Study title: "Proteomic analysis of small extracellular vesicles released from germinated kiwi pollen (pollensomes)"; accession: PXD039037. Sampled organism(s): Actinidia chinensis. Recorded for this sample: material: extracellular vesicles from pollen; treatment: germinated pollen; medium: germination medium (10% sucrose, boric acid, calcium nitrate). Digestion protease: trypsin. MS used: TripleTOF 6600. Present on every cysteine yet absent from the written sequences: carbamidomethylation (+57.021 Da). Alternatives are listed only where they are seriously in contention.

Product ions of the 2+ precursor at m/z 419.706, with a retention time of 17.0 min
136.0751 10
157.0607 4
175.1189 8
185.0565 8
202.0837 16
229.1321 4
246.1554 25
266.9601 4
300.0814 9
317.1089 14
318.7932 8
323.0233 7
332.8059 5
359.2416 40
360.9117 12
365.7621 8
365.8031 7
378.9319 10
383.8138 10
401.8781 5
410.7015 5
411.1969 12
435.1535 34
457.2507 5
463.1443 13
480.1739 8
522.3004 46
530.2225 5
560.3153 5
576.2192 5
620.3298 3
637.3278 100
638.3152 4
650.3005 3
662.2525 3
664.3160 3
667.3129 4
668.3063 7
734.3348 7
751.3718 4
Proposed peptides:
1. SNDYIAR (high)
Explained intensity: 68% | Cleavages seen: 6 of 6 | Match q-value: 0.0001 | Precursor neutral mass: 837.397 Da | Residues the ladder does not order: none
Matched peaks: 175.1189 -> y1 +R | 246.1554 -> y2 +A | 359.2416 -> y3 +I | 522.3004 -> y4 +Y | 637.3278 -> y5 +D | 751.3718 -> y6 +N | 202.0837 -> b2 +SN | 317.1089 -> b3 +D | 480.1739 -> b4 +Y | 229.1321 -> y2-NH3 | 734.3348 -> y6-NH3 | 185.0565 -> b2-NH3 | 300.0814 -> b3-NH3 | 463.1443 -> b4-NH3 | 576.2192 -> b5-NH3 | 410.7015 -> prec-H2O^2+ | 411.1969 -> prec-NH3^2+ | 136.0751 -> imm(Y)